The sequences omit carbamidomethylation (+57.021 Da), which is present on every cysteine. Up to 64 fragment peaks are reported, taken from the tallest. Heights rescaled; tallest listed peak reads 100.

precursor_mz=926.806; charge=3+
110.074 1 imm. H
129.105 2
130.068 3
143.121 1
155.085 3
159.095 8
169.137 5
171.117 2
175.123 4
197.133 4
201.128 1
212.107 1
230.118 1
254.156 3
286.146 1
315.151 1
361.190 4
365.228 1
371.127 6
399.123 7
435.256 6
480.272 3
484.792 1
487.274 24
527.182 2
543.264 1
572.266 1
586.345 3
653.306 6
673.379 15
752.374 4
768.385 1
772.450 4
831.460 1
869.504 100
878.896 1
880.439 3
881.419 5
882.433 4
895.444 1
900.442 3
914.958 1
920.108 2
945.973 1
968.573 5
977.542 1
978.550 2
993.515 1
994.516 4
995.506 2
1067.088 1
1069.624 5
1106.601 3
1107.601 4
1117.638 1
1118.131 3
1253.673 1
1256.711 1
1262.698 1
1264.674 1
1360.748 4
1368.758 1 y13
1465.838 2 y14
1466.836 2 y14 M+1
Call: CAWQTSNNTLHPLWTVPVSVPGGTR, toss-up; IPGEETDTIQHM(+15.99)RDSKHIVVYHR with an M+1 precursor, long shot
Different peptides fit this precursor.

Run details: Organism of origin: Homo sapiens. The peptide ions were fragmented by HCD.